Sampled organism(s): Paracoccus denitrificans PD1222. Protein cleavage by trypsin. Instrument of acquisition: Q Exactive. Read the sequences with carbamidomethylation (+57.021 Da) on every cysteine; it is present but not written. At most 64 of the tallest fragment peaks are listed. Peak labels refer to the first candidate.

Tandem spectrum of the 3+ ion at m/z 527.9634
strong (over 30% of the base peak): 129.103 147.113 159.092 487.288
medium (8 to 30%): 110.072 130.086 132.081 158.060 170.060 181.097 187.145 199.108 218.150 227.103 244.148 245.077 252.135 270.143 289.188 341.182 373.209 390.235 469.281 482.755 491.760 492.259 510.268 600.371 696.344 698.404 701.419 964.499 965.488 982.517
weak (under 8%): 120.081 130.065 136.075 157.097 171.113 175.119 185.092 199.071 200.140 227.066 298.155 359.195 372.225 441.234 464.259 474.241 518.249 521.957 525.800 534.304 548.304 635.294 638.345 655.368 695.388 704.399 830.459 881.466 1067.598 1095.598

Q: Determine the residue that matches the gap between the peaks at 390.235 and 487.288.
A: The residue mass of proline (P) is 97.053, which matches the gap of 97.053.

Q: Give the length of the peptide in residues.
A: It contains 14 residues.

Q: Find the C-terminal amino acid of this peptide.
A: Lysine, i.e. K.

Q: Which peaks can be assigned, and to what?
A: 147.113 y1+ +K, 218.150 y2+ +A, 289.188 y3+ +A, 390.235 y4+ +T, 487.288 y5+ +P, 244.148 y5++, 600.371 y6+ +I, 701.419 y7+ +T, 830.459 y8+ +E, 464.259 y9++ +P, 698.404 y13++, 655.368 b5+, 881.466 b7+ +PE, 441.234 b7++, 982.517 b8+ +T, 491.760 b8++, 1095.598 b9+ +I, 548.304 b9++, 129.103 y1-H2O+, 130.086 y1-NH3+, 200.140 y2-H2O+, 372.225 y4-H2O+, 373.209 y4-NH3+, 469.281 y5-H2O+, 298.155 b2-NH3+, 638.345 b5-NH3+, 964.499 b8-H2O+, 965.488 b8-NH3+, 482.755 b8-H2O++, 1067.598 a9+, 521.957 parent-H2O+++, 157.097 PS-CO internal, 171.113 PT-CO internal, 181.097 PT-H2O internal, 185.092 PS internal, 199.108 PT internal, 227.103 PE internal, 252.135 PTA-H2O internal, 270.143 PTA internal, 341.182 PTAA internal, 159.092 immonium W, 492.259 b8++ isotope

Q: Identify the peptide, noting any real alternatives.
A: WKRPSPETIPTAAK
Confidence in the match: 0.99
Alternatives: none